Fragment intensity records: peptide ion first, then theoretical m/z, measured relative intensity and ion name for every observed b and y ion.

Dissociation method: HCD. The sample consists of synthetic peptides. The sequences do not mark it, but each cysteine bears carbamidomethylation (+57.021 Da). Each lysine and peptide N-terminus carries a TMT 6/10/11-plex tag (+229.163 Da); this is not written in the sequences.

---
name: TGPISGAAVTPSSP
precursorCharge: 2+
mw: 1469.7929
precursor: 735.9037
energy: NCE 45
peakList:
  116.071: 710  # y1
  203.103: 570  # y2
  290.135: 40  # y3
  331.218: 280  # b1
  387.187: 140  # y4
  388.239: 430  # b2
  485.292: 60  # b3
  488.235: 20  # y5
  598.376: 360  # b4
  685.408: 290  # b5
  742.430: 820  # b6
  813.467: 970  # b7
  884.504: 1000  # b8
  983.572: 200  # b9
  1084.620: 50  # b10

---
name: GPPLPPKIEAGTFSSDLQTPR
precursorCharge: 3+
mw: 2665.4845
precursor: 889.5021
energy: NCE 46
peakList:
  175.119: 230  # y1
  272.172: 310  # y2
  287.192: 1000  # b1
  373.219: 70  # y3
  384.244: 550  # b2
  481.297: 60  # b3
  501.278: 50  # y4
  573.376: 110  # b7^2
  594.381: 430  # b4
  614.362: 570  # y5
  629.918: 30  # b8^2
  694.439: 30  # b9^2
  729.389: 30  # y6
  729.958: 10  # b10^2
  758.469: 20  # b11^2
  808.992: 30  # b12^2
  816.421: 40  # y7
  882.527: 10  # b13^2
  903.453: 30  # y8
  988.536: 20  # y16^2
  1027.072: 20  # b16^2
  1037.062: 20  # y17^2
  1050.521: 20  # y9
  1151.569: 20  # y10
  1208.591: 30  # y11
  1279.628: 50  # y12
  1408.670: 30  # y13

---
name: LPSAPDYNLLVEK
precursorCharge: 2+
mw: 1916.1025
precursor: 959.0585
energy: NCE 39
peakList:
  343.254: 1000  # b1
  376.276: 390  # y1
  440.307: 50  # b2
  505.318: 370  # y2
  527.339: 220  # b3
  598.376: 210  # b4
  604.387: 340  # y3
  660.374: 40  # y9^2
  717.471: 250  # y4
  787.935: 140  # y12^2
  810.456: 110  # b6
  830.555: 110  # y5
  944.598: 90  # y6
  973.519: 30  # b7
  1087.562: 60  # b8
  1107.661: 140  # y7
  1200.646: 60  # b9
  1222.688: 20  # y8
  1313.730: 40  # b10
  1319.741: 180  # y9
  1390.778: 40  # y10
  1412.799: 30  # b11
  1477.810: 30  # y11
  1541.841: 10  # b12
  1574.863: 150  # y12

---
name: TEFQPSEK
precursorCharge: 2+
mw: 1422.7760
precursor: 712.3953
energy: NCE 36
peakList:
  331.218: 170  # b1
  376.276: 230  # y1
  460.260: 370  # b2
  505.318: 80  # y2
  592.350: 50  # y3
  607.329: 290  # b3
  689.403: 1000  # y4
  735.387: 600  # b4
  817.462: 110  # y5
  919.472: 50  # b6
  964.530: 170  # y6
  1048.515: 100  # b7
  1093.573: 120  # y7

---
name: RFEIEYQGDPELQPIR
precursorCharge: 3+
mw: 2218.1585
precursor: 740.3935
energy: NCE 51
peakList:
  175.119: 1000  # y1
  193.639: 310  # b1^2
  267.173: 70  # b2^2
  288.203: 60  # y2
  331.695: 890  # b3^2
  385.256: 370  # y3
  386.271: 320  # b1
  388.237: 90  # b4^2
  452.758: 260  # b5^2
  513.314: 50  # y4
  533.340: 80  # b2
  598.319: 40  # b7^2
  626.398: 280  # y5
  662.382: 400  # b3
  684.343: 70  # b9^2
  755.441: 90  # y6
  775.466: 110  # b4
  852.494: 350  # y7
  904.509: 170  # b5
  1067.572: 30  # b6
  1367.679: 30  # b9

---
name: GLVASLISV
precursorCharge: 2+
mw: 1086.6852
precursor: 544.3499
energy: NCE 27
peakList:
  118.086: 60  # y1
  205.118: 590  # y2
  318.202: 50  # y3
  499.344: 40  # b3
  570.381: 70  # b4
  657.413: 320  # b5
  770.497: 1000  # b6
  883.581: 500  # b7

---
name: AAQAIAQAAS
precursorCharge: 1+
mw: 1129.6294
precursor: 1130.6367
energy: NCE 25
peakList:
  301.207: 70  # b1
  372.244: 110  # b2
  376.183: 10  # y4
  500.303: 280  # b3
  571.340: 550  # b4
  684.424: 1000  # b5
  755.461: 710  # b6
  759.400: 20  # y8
  830.437: 20  # y9
  883.520: 860  # b7
  954.557: 920  # b8
  1025.594: 830  # b9

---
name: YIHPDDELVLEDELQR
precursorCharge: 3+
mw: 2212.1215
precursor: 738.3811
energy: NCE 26
peakList:
  175.119: 70  # y1
  303.178: 20  # y2
  322.192: 40  # b3^2
  393.234: 20  # b1
  416.262: 50  # y3
  428.232: 160  # b5^2
  451.733: 30  # y7^2
  485.745: 250  # b6^2
  501.267: 20  # y8^2
  506.318: 120  # b2
  545.304: 100  # y4
  550.267: 820  # b7^2
  606.809: 1000  # b8^2
  643.377: 480  # b3
  656.343: 590  # b9^2
  660.331: 180  # y5
  712.885: 150  # b10^2
  777.406: 110  # b11^2
  785.883: 220  # y13^2
  789.374: 400  # y6
  834.920: 50  # b12^2
  899.441: 40  # b13^2
  902.458: 740  # y7
  1001.526: 390  # y8
  1099.526: 20  # b7
  1114.610: 100  # y9
  1212.610: 30  # b8
  1243.653: 40  # y10
  1358.680: 60  # y11

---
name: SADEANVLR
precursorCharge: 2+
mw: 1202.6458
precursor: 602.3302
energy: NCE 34
peakList:
  175.119: 1000  # y1
  288.203: 80  # y2
  317.202: 160  # b1
  387.271: 30  # y3
  388.239: 80  # b2
  501.314: 50  # y4
  503.266: 700  # b3
  572.352: 370  # y5
  632.309: 400  # b4
  701.394: 840  # y6
  703.346: 280  # b5
  816.421: 150  # y7
  817.389: 950  # b6
  887.458: 200  # y8
  916.457: 590  # b7
  1029.541: 440  # b8